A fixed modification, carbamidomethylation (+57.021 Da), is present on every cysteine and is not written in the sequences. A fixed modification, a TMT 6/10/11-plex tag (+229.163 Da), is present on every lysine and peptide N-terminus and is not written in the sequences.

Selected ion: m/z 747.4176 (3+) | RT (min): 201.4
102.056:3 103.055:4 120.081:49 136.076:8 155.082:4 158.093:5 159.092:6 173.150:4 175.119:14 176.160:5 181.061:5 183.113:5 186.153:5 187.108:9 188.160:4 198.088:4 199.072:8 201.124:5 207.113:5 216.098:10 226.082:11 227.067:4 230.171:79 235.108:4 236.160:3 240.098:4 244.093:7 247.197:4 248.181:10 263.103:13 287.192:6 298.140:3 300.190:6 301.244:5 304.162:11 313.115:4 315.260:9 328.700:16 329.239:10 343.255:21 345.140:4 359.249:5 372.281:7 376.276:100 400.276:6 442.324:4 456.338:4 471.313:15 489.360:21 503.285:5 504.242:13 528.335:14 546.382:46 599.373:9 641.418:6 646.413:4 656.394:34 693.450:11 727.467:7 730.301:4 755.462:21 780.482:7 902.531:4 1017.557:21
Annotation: 102.056 = Imm-E, 120.081 = Imm-F, 183.113 = VT-H2O internal, 198.088 = TN-H2O internal, 201.124 = VT internal, 207.113 = SF-CO internal, 216.098 = TN internal, 226.082 = NE-H2O internal, 230.171 = cleaved tag, 235.108 = SF internal, 244.093 = NE internal, 263.103 = FD internal, 315.260 = a1+, 343.255 = b1+, 345.140 = TNE internal, 359.249 = y1-NH3+, 376.276 = y1+, 471.313 = b2+, 489.360 = y2+, 503.285 = y7-H2O++, 546.382 = y3+, 599.373 = b3+, 656.394 = b4+, 693.450 = y4+, 727.467 = a5+, 755.462 = b5+, 780.482 = y5+, 902.531 = b6+, 1017.557 = b7+
Peptide: IQQGVFDVTNESFGIK
Assignment confidence: high, 99%
Modified residues: only the fixed ones | Monoisotopic mass: 2239.2254 Da | Precursor error: +2.5 ppm | Intensity explained: 70% | Bond coverage: 12 of 15 | Source protein: Rab2, rab family GTPase (Rab2-1, R1DKC2) | Residues: 171-186 | Observed mass: 2239.231 Da | Residues whose order the peaks leave open: V8-E11

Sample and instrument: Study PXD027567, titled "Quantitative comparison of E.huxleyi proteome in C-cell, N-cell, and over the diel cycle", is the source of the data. Sample: Emiliania huxleyi. Digestion protease: trypsin. Acquisition: HCD on Q Exactive HF.